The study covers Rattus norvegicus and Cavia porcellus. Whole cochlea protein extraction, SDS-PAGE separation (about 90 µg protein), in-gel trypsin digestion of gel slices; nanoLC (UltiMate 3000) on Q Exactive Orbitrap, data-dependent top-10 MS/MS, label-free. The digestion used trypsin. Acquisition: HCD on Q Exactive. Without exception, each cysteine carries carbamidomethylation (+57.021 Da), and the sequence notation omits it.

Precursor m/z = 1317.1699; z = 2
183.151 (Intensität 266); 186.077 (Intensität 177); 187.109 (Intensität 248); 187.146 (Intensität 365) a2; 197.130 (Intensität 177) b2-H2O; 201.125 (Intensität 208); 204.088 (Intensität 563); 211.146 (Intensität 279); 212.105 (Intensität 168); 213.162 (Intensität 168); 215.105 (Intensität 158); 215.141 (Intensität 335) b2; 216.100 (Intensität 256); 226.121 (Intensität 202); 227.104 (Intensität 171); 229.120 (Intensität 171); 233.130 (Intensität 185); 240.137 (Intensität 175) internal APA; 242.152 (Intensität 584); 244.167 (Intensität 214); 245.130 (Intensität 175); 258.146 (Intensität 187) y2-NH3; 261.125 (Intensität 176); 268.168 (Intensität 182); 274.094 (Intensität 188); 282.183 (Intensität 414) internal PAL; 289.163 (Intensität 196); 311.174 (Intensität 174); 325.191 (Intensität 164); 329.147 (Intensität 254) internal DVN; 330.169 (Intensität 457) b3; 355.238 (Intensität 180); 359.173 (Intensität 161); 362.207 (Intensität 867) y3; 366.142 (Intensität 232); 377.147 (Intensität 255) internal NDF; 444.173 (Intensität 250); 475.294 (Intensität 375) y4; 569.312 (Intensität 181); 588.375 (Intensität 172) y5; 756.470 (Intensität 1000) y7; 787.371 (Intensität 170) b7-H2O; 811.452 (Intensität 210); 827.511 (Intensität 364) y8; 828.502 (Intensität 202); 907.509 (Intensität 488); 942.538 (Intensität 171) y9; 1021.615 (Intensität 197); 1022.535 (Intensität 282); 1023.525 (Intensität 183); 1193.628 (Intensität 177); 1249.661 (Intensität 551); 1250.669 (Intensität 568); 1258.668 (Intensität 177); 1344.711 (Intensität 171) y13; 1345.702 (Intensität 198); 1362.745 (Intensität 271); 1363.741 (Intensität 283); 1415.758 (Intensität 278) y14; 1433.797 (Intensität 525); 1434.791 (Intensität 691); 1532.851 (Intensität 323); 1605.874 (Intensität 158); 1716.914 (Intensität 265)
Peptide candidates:
1) TIDVNDFINWASSLDDAPALISQK, probability 0.90
Mods: none
Elemental formula: C117H181N29O40
Matched intensity: 34%
Protein's organism: Rattus norvegicus
Measured neutral mass: 2632.325 Da